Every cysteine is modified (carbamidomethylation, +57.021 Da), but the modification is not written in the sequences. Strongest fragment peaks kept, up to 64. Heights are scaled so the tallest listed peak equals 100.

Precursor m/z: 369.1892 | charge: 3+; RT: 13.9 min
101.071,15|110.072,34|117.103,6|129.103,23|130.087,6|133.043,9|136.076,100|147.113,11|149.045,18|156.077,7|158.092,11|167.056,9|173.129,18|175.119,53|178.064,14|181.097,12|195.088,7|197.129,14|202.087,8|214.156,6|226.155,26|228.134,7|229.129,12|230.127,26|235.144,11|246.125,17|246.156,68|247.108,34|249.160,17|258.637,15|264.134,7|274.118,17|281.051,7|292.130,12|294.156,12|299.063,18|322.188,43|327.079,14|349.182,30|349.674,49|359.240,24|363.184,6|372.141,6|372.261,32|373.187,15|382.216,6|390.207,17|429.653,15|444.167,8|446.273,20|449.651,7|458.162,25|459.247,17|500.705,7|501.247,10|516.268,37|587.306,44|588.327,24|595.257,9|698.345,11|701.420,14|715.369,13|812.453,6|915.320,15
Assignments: {"101.071": "a1", "110.072": "H immonium", "136.076": "Y immonium", "158.092": "y1-NH3", "175.119": "y1", "195.088": "GH internal", "228.134": "VQ internal", "230.127": "y3++", "258.637": "y4++", "264.134": "a2", "274.118": "b2-H2O", "292.130": "b2", "294.156": "y5++", "322.188": "y2", "349.674": "y6-NH3++", "363.184": "precursor-H2O+++", "373.187": "b3-H2O", "459.247": "y3", "501.247": "b4-H2O", "516.268": "y4", "587.306": "y5", "715.369": "y6"}
Possible identities:
- QYVQAGHFR: very strong
PTMs: none | Mass error: -0.6 ppm | Explained intensity: 45% | Cleavages seen: 7 of 8 | Organism: Vibrio cholerae | Order not fixed by the main ion series: Q1-Y2

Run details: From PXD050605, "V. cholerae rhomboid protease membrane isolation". This one is from Vibrio cholerae O1 biovar El Tor str. N16961. Sample conditions: strain: N16961; material: membrane fraction; fraction: gel band 10. Proteins were digested with trypsin. The data come from Orbitrap Fusion Lumos.